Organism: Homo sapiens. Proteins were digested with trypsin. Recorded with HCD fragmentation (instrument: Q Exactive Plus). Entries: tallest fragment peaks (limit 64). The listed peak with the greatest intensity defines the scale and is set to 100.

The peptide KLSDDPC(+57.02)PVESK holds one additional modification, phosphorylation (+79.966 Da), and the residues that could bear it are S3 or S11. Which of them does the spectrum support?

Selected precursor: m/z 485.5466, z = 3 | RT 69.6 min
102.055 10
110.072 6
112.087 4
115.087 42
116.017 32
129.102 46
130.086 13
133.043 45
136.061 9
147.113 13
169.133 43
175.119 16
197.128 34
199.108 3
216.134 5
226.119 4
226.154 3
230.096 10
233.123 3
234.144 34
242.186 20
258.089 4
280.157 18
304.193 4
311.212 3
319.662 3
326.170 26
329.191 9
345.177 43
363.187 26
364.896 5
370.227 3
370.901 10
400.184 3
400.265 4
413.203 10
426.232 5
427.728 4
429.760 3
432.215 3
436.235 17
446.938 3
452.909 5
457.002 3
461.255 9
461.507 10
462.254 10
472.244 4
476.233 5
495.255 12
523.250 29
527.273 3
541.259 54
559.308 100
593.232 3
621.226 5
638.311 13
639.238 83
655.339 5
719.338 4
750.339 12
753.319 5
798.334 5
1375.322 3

Placement on S3 fits y2 at 234.144, y5 at 559.308 and b5 at 639.238; placement on S11 does not. Site: S3. Peptide: KLS(+79.97)DDPC(+57.02)PVESK.

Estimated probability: 99%
Peak identities:
m/z 147.113: y1
m/z 234.144: y2
m/z 363.187: y3
m/z 462.254: y4
m/z 559.308: y5
m/z 280.157: y5++
m/z 719.338: y6
m/z 242.186: b2
m/z 639.238: b5
m/z 129.102: y1-H2O
m/z 130.086: y1-NH3
m/z 216.134: y2-H2O
m/z 345.177: y3-H2O
m/z 400.184: y7-NH3++
m/z 426.232: b4-H3PO4
m/z 541.259: b5-H3PO4
m/z 621.226: b5-H2O
m/z 638.311: b6-H3PO4
m/z 319.662: b6-H3PO4++
m/z 169.133: internal PV-CO
m/z 197.128: internal PV
m/z 230.096: internal PC(+57.02)-CO
m/z 258.089: internal PC(+57.02)
m/z 326.170: internal PVE
m/z 413.203: internal PVES
m/z 102.055: imm E
m/z 133.043: imm C(cam)